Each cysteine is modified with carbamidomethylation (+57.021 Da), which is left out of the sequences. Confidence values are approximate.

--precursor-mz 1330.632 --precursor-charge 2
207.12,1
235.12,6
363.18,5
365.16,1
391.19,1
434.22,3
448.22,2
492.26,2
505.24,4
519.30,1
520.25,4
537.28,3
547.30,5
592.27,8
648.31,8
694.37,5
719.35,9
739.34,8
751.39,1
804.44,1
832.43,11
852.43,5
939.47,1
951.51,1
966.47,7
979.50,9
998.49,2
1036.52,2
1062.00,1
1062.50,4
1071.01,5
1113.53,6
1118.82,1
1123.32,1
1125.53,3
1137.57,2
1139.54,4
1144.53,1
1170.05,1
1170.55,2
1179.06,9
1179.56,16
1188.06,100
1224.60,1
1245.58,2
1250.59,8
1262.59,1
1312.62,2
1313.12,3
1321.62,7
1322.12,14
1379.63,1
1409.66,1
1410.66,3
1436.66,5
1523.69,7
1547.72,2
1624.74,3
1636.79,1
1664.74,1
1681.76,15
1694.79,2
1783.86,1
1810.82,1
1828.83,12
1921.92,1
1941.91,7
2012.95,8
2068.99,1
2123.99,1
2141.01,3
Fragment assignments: y3 +SER = 391.19 | y4 +G = 448.22 | y5 +G = 505.24 | y6 +S = 592.27 | y7 +F = 739.34 | y8 +L = 852.43 | y9 +N = 966.47 | y10 +F = 1113.53 | y11 +H = 1250.59 | y12 +E = 1379.63 | y13 +G = 1436.66 | y14 +S = 1523.69 | y15 +T = 1624.74 | y16 +G = 1681.76 | y17 +F = 1828.83 | y18 +L = 1941.91 | y19 +A = 2012.95 | y20 +Q = 2141.01 | y20^2 = 1071.01 | y21^2 +H = 1139.54 | y22^2 +P = 1188.06 | y23^2 +D = 1245.58 | b5 = 520.25 | b6 +Q = 648.31 | b7 +A = 719.35 | b8 +L = 832.43 | b9 +F = 979.50 | b10 +G = 1036.52 | b11 +T = 1137.57 | b12 +S = 1224.60 | b14 +GE = 1410.66 | b15 +H = 1547.72 | b16 +F = 1694.79 | b18 +NL = 1921.92 | b19 +F = 2068.99 | b23^2 = 1179.06 | y16-NH3 = 1664.74 | y17-H2O = 1810.82 | y20-NH3 = 2123.99 | y20-H2O^2 = 1062.00 | y20-NH3^2 = 1062.50 | y22-NH3^2 = 1179.56 | b23-H2O^2 = 1170.05 | a5 = 492.26 | a8 = 804.44 | a9 = 951.51 | parent-H2O^2 = 1321.62 | parent-NH3^2 = 1322.12 | internal PH-CO = 207.12 | internal PH = 235.12 | internal PHQ = 363.18 | internal PHQA = 434.22 | internal PHQAL = 547.30 | internal PHQALF = 694.37 | b23-H2O^2 M+1 = 1170.55
Top hit: GLDPHQALFGTSGEHFNLFSGGSER 99%
Elemental formula: C117H170N34O38
Theoretical neutral mass: 2659.2415 Da
Matched intensity: 93%
Bonds covered: 22 of 24
Protein: G patch domain-containing protein 1 (GPATCH1, Q9BRR8)
Residues: 240-264
Organism: Homo sapiens
Stretches of unproven order: G1-L2, E24-R25

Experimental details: The sample derives from Homo sapiens. Protein digestion was performed with trypsin. Method used for fragmentation: HCD.